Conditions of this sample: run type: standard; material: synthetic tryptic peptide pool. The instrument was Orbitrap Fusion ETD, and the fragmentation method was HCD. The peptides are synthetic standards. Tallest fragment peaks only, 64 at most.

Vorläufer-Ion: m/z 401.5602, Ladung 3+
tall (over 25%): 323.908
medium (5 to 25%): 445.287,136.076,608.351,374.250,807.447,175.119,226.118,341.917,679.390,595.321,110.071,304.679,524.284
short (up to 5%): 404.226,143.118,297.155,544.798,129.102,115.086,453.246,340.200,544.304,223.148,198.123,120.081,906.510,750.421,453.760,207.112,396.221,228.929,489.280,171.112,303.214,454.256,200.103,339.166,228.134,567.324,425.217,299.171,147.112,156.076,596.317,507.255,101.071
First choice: PQAVGAAYAAKR
Estimated confidence: near certain, 99%
Mass error: +1.7 ppm
Bonds covered: 10 of 11
Peptide ends: one end was not made by the enzyme
Annotation: 175.119: y1 +R, 303.214: y2 +K, 374.250: y3 +A, 445.287: y4 +A, 223.148: y4++, 608.351: y5 +Y, 304.679: y5++, 679.390: y6 +A, 340.200: y6++, 750.421: y7 +A, 807.447: y8 +G, 404.226: y8++, 906.510: y9 +V, 453.760: y9++, 489.280: y10++ +A, 226.118: b2 +PQ, 297.155: b3 +A, 396.221: b4 +V, 453.246: b5 +G, 524.284: b6 +A, 595.321: b7 +A, 544.798: y11-NH3++, 507.255: b6-NH3, 198.123: a2, 567.324: a7, 143.118: internal-AV-CO, 171.112: internal-AV, 200.103: internal-QA, 228.134: internal-AVG, 299.171: internal-QAV, 101.071: immonium Q, 136.076: immonium Y, 454.256: y9++ 13C, 596.317: b7 13C